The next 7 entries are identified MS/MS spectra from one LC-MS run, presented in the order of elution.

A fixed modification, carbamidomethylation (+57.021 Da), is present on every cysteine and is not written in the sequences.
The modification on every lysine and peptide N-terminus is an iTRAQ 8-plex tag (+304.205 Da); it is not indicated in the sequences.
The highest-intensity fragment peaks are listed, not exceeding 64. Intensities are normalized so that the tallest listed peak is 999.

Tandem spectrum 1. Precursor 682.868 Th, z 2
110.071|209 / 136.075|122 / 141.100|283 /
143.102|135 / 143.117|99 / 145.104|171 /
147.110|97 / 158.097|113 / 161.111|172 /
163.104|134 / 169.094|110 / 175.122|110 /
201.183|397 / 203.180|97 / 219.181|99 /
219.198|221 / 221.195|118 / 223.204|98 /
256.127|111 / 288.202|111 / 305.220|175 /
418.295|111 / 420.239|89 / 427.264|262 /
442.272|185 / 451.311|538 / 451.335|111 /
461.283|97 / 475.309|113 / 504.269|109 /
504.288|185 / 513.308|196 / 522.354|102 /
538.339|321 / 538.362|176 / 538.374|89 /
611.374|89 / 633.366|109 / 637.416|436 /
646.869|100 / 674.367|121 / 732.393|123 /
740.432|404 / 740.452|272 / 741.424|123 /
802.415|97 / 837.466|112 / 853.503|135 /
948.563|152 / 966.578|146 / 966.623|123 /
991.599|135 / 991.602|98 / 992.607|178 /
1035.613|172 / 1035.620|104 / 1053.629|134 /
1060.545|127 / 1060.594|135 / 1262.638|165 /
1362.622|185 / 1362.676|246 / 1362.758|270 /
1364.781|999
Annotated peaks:
- y1, 175.122
- y4, 504.269
- y6, 732.393
- b3, 633.366
- y1-NH3, 158.097
- prec-NH3++, 674.367
- prec, 1364.781
Peptide call: SQILDLESR
Assignment confidence: highly likely, 90%
Not ruled out: nothing close
Modifications: only the fixed ones | Formula: C51[13C]7H101N16[15N]O20 | Cleavages seen: 3 of 8

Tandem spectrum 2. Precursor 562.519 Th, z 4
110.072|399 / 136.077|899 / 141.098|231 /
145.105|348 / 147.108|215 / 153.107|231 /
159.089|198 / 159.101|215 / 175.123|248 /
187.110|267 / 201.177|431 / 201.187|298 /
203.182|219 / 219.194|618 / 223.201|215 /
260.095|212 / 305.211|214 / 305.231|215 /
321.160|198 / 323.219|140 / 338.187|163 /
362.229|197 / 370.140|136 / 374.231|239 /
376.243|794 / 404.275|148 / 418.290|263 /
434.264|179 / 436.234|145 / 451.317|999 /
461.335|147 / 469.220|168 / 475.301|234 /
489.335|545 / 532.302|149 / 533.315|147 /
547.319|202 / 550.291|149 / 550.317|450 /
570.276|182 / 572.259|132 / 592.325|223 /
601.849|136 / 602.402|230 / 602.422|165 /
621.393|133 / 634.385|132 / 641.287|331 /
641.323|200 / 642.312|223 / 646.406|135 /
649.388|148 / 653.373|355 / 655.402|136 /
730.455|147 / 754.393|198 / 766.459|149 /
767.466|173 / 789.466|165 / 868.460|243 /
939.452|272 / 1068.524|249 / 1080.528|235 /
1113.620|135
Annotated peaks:
- y1, 175.123
- y2, 338.187
- y3, 469.220
- y4, 570.276
- y5, 641.323
- y5++, 321.160
- y6, 754.393
- y7, 868.460
- y8, 939.452
- y9, 1068.524
- b3, 550.317
- b4, 649.388
- b9, 1080.528
- b2-H2O, 475.301
- b3-H2O, 532.302
- a4, 621.393
- int DGS, 260.095
- immonium Y, 136.077
- tag ion, 305.211
Peptide call: STGVDGSGDVEANLATMYR
Assignment confidence: almost certain, 99%
Not ruled out: nothing close
Modifications: only the fixed ones | Formula: C86[13C]7H151N26[15N]O35S | Cleavages seen: 12 of 18

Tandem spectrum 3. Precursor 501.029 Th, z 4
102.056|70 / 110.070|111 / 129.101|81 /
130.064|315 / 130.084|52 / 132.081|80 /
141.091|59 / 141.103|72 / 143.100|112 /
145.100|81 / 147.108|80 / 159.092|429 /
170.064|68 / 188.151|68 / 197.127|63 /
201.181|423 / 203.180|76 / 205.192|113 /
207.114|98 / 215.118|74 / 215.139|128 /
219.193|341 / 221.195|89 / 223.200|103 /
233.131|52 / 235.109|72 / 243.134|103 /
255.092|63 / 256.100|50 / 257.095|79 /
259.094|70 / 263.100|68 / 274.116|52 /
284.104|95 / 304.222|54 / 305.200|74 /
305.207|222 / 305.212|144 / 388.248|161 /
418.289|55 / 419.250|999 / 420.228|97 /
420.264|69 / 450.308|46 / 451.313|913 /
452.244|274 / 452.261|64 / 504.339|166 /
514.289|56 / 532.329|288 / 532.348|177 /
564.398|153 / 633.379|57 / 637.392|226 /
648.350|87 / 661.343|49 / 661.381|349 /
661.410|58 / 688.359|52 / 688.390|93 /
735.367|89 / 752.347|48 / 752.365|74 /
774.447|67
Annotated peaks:
- y1, 451.313
- y2, 564.398
- y10++, 735.367
- b1, 419.250
- b2, 532.348
- b3, 661.381
- b4, 774.447
- a2, 504.339
- a3, 633.379
- immonium E, 102.056
- tag ion, 305.207
Peptide call: NIELEGSFDQIK
Assignment confidence: almost certain, 99%
Not ruled out: nothing close
Modifications: only the fixed ones | Formula: C75[13C]14H145N21[15N]2O28 | Cleavages seen: 6 of 11

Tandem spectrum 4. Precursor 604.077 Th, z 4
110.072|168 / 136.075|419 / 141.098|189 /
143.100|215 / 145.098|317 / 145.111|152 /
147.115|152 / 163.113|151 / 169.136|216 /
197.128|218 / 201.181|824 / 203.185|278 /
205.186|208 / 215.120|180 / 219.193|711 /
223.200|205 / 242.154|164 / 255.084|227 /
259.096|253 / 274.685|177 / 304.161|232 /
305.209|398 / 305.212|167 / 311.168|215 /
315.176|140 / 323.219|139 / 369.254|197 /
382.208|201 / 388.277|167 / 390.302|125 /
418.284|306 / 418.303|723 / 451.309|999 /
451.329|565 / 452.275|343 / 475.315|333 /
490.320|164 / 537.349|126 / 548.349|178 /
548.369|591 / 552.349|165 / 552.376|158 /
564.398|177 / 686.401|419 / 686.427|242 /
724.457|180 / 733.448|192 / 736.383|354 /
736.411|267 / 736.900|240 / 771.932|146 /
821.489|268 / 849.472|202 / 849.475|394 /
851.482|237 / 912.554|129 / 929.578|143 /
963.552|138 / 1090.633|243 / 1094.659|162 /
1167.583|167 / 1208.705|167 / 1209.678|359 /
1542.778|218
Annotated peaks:
- y1, 451.309
- y2, 552.376
- y4, 724.457
- b1++, 369.254
- b3++, 490.320
- b4, 1094.659
- b5, 1209.678
- b7++, 736.411
- b8, 1542.778
- b8++, 771.932
- tag ion, 305.209
- b7++ isotope, 736.900
Peptide call: KLEDDFDAFTATK
Assignment confidence: almost certain, 99%
Not ruled out: nothing close
Modifications: only the fixed ones | Formula: C88[13C]21H173N24[15N]3O33 | Cleavages seen: 9 of 12 | Organism: Arachis hypogaea

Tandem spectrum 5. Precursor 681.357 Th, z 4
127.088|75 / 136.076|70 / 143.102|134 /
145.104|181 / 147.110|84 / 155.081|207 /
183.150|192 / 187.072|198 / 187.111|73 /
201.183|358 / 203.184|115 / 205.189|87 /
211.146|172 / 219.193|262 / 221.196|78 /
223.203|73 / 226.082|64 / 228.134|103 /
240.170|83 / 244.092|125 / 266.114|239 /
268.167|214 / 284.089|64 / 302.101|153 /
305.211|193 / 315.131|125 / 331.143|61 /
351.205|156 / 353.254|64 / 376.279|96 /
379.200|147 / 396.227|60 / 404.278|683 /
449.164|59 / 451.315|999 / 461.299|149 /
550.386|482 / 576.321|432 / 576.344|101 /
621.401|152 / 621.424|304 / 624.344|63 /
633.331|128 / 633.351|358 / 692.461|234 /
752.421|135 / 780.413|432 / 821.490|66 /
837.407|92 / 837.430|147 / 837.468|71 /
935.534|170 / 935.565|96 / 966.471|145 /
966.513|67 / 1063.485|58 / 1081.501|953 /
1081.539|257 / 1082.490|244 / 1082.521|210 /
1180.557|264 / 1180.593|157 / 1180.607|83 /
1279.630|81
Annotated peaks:
- y1, 451.315
- y2, 550.386
- y3, 621.424
- y4, 692.461
- y5, 821.490
- y6, 935.534
- b1, 404.278
- b2, 461.299
- b3, 576.321
- b4, 633.351
- b5, 780.413
- b6, 837.430
- b7, 966.471
- b8, 1081.501
- b9, 1180.593
- b10, 1279.630
- b8-H2O, 1063.485
- a1, 376.279
- a5, 752.421
- int GP-CO, 127.088
- int GP, 155.081
- int PL-CO, 183.150
- int GE, 187.072
- int PL, 211.146
- int NE-H2O, 226.082
- int VQ, 228.134
- int NE, 244.092
- int GPL, 268.167
- int GED-H2O, 284.089
- int GED, 302.101
- int NEA, 315.131
- int QGPL, 396.227
- int FGED, 449.164
- tag ion, 305.211
- b8 isotope, 1082.490
- b8 isotope, 1082.521
Peptide call: VGDGFGEDVVQGPLINEAAVK
Assignment confidence: almost certain, 99%
Not ruled out: nothing close
Modifications: only the fixed ones | Formula: C107[13C]14H196N30[15N]2O38 | Cleavages seen: 16 of 20 | Organism: Arachis hypogaea

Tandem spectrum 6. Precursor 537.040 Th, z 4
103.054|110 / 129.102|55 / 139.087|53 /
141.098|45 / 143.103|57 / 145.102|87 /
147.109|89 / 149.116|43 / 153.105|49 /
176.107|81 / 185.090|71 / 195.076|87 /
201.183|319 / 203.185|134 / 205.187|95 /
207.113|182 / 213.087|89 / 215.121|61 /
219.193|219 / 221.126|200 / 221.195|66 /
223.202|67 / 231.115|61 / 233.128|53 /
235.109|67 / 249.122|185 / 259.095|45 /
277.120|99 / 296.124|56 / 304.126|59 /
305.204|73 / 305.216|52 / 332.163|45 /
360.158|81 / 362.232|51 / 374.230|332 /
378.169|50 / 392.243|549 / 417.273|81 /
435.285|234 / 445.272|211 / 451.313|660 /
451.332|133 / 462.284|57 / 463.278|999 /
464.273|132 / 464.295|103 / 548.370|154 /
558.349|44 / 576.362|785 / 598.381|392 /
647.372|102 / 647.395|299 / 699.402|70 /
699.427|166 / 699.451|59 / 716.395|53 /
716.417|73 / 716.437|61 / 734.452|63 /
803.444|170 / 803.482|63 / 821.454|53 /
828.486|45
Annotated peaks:
- y1, 451.313
- y2, 598.381
- y3, 699.427
- b1, 392.243
- b2, 463.278
- b3, 576.362
- b4, 647.395
- b6, 821.454
- y4-H2O, 828.486
- b2-H2O, 445.272
- b3-H2O, 558.349
- b5-H2O, 716.417
- b6-H2O, 803.444
- a2, 435.285
- a3, 548.370
- int SF-CO, 207.113
- int TF-CO, 221.126
- int TF-H2O, 231.115
- int SF, 235.109
- int TF, 249.122
- int FE, 277.120
- int FET-H2O, 360.158
- int FET, 378.169
Peptide call: SALASSFETTFTFK
Assignment confidence: almost certain, 99%
Not ruled out: nothing close
Modifications: only the fixed ones | Formula: C85[13C]14H153N21[15N]2O29 | Cleavages seen: 8 of 13

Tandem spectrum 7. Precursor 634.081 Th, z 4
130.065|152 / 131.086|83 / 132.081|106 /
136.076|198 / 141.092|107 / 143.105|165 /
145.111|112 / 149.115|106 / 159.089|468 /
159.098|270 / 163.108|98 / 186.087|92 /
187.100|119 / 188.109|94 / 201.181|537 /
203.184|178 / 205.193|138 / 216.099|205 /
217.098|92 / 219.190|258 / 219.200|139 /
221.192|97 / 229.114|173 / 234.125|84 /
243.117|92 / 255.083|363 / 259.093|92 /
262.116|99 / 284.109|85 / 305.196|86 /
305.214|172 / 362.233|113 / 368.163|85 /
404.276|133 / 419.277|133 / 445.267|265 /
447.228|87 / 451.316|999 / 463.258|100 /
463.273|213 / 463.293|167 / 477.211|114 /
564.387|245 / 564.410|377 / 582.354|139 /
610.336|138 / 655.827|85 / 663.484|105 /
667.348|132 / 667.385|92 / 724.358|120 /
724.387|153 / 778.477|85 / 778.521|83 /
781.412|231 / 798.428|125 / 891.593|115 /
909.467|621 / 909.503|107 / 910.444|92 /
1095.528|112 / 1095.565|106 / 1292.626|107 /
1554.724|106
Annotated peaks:
- y1, 451.316
- y2, 564.410
- y3, 663.484
- y4, 778.477
- y5, 891.593
- b1, 362.233
- b2, 463.273
- b3, 610.336
- b4, 667.385
- b5, 724.387
- b6, 781.412
- b7, 909.467
- b8, 1095.565
- b2-H2O, 445.267
- b10-H2O, 1292.626
- b12-NH3, 1554.724
- a3, 582.354
- int GQ, 186.087
- int NT, 216.099
- int LD, 229.114
- int NF-CO, 234.125
- int NF, 262.116
- int FALD, 447.228
- int NTNF, 477.211
- immonium W, 159.089
- tag ion, 305.214
Peptide call: GTFGGGQWNTNFALDVIK
Assignment confidence: almost certain, 99%
Not ruled out: nothing close
Modifications: only the fixed ones | Formula: C102[13C]14H177N29[15N]2O32 | Cleavages seen: 13 of 17

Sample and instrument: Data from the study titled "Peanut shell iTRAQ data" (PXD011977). This sample is of Arachis hypogaea origin. Sample details: run type: fraction series; material: shell; extract: high-pH reversed-phase peptide fraction; itraq channels: mixed treatment conditions. Peptides were generated by digestion with trypsin. The mass spectrometer was TripleTOF 5600.